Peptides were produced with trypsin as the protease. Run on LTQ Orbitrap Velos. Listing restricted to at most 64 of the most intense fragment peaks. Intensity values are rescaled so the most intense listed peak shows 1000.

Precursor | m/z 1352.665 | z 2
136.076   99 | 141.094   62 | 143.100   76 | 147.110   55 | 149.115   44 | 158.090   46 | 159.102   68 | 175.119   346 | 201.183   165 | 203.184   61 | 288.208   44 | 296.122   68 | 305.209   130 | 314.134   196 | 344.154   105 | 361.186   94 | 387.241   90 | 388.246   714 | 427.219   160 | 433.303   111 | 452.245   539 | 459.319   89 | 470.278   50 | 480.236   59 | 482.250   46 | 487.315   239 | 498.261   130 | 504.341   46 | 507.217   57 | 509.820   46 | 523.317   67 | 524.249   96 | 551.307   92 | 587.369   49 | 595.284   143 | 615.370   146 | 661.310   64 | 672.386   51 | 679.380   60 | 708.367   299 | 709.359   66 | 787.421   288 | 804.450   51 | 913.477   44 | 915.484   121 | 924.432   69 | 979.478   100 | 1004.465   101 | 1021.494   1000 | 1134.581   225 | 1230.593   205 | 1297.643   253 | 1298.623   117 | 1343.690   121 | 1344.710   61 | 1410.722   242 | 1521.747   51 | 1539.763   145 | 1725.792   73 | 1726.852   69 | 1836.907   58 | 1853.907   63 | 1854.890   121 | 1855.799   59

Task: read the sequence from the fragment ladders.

The precursor at m/z 1352.665 with charge 2+ has a neutral mass of 2703.315 Da.

With water plus a proton (19.018) as the starting point, the y ladder from the C-terminus reads:
y1 175.119: +156.101 = R
y(n) 361.186: +186.067 = maybe W, or A + D, or E + G; order not shown
y(n) 524.249: +163.063 = Y
y(n) 595.284: +71.035 = A
y(n) 708.367: +113.083 = L/I
y(n) 924.432: +216.065 = maybe D + T, or E + S; order not shown
y(n) 1021.494: +97.062 = P
y(n) 1134.581: +113.087 = L/I
y(n) 1297.643: +163.062 = Y
y(n) 1410.722: +113.079 = L/I
y(n) 1539.763: +129.041 = E
y(n) 1853.907: +314.144 = maybe Q + W; order not shown
Taking the last y ion from MH+ leaves 850.42 = a gap that this step does not resolve

Stepping through the b ions from the N-terminus, beginning from a proton (1.007):
b1 452.245: +451.238 = M(+15.99) with the terminal +304.21
b2 551.307: +99.062 = V
b3 679.380: +128.073 = Q
b(n) 979.478: +300.098 = a gap that this step does not resolve

Given the precursor mass, the b ion at 679.380 and the y ion at 1853.907 break bonds that are 172.04 apart: maybe D + G; order not shown
Given the precursor mass, the b ion at 979.478 and the y ion at 1853.907 break bonds that are 128.06 apart: Q
Given the precursor mass, the b ion at 979.478 and the y ion at 1539.763 break bonds that are 186.09 apart: W

These steps get as far as [iTRAQ8plex]-M[Oxidation]VQ{172.04}QWELYLP{216.065}LAY{186.067}R, leaving the gaps open. Leu and Ile weigh the same, so both are written L.

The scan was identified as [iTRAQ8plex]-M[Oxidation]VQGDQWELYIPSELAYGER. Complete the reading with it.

172.04 Da is GD, whose residues add up to 172.048.
216.065 Da is SE, whose residues add up to 216.075.
186.067 Da is GE, whose residues add up to 186.064.
Its calculated mass is 2703.316 Da, and the precursor gives 2703.315.

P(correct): 0.99
Ion assignments:
- immonium Y, 136.076
- y1-NH3, 158.090
- y1, 175.119
- internal PSE-H2O, 296.122
- internal PSE, 314.134
- y3-NH3, 344.154
- y3, 361.186
- internal IPSE, 427.219
- b1, 452.245
- b2-CH4SO, 487.315
- y4-NH3, 507.217
- a2, 523.317
- y4, 524.249
- b2, 551.307
- y5, 595.284
- b3, 679.380
- y6, 708.367
- b5-CH4SO, 787.421
- b6-CH4SO, 915.484
- y8, 924.432
- b6, 979.478
- y9-NH3, 1004.465
- y9, 1021.494
- y10, 1134.581
- y11, 1297.643
- b9-CH4SO, 1343.690
- y12, 1410.722
- y13-H2O, 1521.747
- y13, 1539.763
- y15-NH3, 1836.907
- y15, 1853.907